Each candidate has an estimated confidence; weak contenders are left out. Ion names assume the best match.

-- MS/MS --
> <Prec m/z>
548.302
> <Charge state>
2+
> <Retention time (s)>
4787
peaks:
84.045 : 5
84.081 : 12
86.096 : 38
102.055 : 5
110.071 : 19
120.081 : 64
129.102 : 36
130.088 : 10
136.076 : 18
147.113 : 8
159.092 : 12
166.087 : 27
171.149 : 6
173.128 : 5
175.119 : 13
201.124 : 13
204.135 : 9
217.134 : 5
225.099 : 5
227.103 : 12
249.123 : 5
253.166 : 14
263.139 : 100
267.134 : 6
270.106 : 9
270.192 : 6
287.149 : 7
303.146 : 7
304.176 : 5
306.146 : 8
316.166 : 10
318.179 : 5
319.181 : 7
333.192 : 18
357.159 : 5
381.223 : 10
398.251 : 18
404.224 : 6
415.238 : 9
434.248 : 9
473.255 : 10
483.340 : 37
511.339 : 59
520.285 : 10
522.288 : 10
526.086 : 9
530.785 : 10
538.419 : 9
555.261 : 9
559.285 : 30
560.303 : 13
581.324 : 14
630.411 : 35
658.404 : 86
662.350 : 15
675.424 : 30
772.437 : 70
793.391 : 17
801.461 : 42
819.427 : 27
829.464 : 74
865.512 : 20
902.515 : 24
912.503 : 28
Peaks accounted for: {"y1 +F": 166.087, "y2 +T": 267.134, "b2 +LR": 270.192, "b3 +Q": 398.251, "b4 +I": 511.339, "b5 +F": 658.404, "b7 +NG": 829.464, "b7²⁺": 415.238, "y2-H2O": 249.123, "y3-H2O": 306.146, "b2-NH3": 253.166, "b3-NH3": 381.223, "b8-H2O": 912.503, "a4": 483.340, "a5": 630.411, "imm. Q-NH3": 84.045, "imm. L/I": 86.096, "imm. F": 120.081}
Best candidate: LRQIFNGTF (firm)
Chemical formula: C51H78N14O13
Bonds covered: 6 of 8
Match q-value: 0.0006
Species: Mus musculus
Peptide ends: one end was not made by the enzyme
Order not fixed by the main ion series: L1-R2, N6-G7

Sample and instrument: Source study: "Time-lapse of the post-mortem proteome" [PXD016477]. Taxon: Mus musculus. Sample conditions: strain: CBB6F1; material: mandible (dentary); genotype: wild type; treatment: post-mortem at 21 °C; time: 24 h post-mortem. Enzymatic digestion was performed using trypsin. The instrument in this experiment was Q Exactive.